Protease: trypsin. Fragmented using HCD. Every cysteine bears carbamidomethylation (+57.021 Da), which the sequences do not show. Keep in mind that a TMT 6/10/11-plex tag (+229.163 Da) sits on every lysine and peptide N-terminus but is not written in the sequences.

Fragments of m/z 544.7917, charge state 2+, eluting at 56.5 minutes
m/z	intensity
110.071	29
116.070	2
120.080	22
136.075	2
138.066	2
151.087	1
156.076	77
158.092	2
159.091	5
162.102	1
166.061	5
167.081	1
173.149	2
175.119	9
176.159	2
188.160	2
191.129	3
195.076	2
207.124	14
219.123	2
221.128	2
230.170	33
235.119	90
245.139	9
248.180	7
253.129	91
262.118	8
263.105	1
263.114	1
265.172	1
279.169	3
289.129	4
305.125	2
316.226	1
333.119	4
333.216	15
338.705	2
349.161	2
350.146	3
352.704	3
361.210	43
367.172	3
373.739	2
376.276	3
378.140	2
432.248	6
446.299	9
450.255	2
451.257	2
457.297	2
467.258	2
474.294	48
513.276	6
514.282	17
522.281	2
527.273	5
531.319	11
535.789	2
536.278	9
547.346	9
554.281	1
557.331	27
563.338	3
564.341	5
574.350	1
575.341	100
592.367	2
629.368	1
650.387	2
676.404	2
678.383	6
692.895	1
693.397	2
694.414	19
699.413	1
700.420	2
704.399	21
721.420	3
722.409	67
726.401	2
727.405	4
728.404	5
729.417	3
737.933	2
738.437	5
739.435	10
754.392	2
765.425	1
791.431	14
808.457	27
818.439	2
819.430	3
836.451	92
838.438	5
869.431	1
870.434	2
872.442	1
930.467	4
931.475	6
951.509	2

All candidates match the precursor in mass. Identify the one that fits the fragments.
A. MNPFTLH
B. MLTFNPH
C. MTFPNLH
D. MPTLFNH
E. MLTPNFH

(B)
Matched b and y ions by option: 2 for A, 8 for B, 2 for C, 2 for D and 4 for E.

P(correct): 98%
Peaks accounted for: {"110.071": "Imm-H", "120.080": "Imm-F", "138.066": "y1-H2O", "156.076": "y1", "230.170": "cleaved tag", "235.119": "y2-H2O", "253.129": "y2", "262.118": "int(FN)", "333.216": "a1", "349.161": "y3-H2O", "350.146": "y3-NH3", "361.210": "b1", "367.172": "y3", "446.299": "a2", "474.294": "b2", "535.789": "precursor-H2O++", "536.278": "precursor-NH3++", "547.346": "a3", "557.331": "b3-H2O", "575.341": "b3", "694.414": "a4", "704.399": "b4-H2O", "722.409": "b4", "808.457": "a5", "818.439": "b5-H2O", "819.430": "b5-NH3", "836.451": "b5"}